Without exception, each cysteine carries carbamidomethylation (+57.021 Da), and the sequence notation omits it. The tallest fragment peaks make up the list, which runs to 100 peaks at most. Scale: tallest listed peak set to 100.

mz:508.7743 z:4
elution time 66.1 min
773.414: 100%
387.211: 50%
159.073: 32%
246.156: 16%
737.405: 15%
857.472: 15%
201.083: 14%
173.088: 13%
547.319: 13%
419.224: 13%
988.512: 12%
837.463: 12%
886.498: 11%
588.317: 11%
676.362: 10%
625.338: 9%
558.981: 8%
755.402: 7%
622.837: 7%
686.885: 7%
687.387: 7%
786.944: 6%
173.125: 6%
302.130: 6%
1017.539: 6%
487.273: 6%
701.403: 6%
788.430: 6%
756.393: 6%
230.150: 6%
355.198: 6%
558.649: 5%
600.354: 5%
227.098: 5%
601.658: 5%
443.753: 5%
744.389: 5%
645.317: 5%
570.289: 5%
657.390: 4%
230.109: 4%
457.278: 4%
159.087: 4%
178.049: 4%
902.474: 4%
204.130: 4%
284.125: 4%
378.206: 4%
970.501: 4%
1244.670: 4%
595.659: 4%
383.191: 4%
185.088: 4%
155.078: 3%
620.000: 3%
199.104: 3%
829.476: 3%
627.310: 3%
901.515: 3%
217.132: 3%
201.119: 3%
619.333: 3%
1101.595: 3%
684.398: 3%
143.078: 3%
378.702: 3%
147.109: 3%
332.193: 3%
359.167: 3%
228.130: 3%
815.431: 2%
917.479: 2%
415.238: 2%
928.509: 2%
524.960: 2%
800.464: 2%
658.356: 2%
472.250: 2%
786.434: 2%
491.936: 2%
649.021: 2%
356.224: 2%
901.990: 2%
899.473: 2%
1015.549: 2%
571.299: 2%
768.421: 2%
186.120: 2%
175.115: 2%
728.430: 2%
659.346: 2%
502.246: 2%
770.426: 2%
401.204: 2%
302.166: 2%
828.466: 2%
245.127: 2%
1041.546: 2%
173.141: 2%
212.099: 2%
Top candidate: SAAETVTKGGIMLPEKSQGK
Confidence in the match: 99%
Calculated monoisotopic mass: 2031.0670 Da; Error: +0.5 ppm; Bond coverage: 15 of 19; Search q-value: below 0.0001; Measured neutral mass: 2031.068 Da; Order taken from the database: G9-I11, Q18-K20
Peak identities: b3-18 (212.099), b3 (230.109), internal TK (230.150), y3 (332.193), internal PEK (355.198), y7-18^2+ (378.206), y7-17^2+ (378.702), y7^2+ (387.211), internal AETV (401.204), internal GIML (415.238), y4 (419.224), y8^2+ (443.753), y14^3+ (491.936), y15^3+ (524.960), y5 (547.319), y16^3+ (558.649), y16^3+ isotope (558.981), internal PEKSQ (570.289), y17^3+ (601.658), y12^2+ (622.837), y18^3+ (625.338), internal PEKSQG (627.310), y19^3+ (649.021), y6-18 (658.356), y6-17 (659.346), y6 (676.362), y13^2+ (686.885), y13^2+ isotope (687.387), y14^2+ (737.405), y7-18 (755.402), y7-17 (756.393), y7 (773.414), y15^2+ (786.944), y16-18^2+ (828.466), y16^2+ (837.463), y8 (886.498), y17^2+ (901.990), y18-18^2+ (928.509), b11 (1015.549), y9 (1017.539), y12 (1244.670)

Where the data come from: The study's record names Homo sapiens and Mus musculus. The proteins were cleaved with trypsin. Tandem mass spectra were obtained on Q Exactive.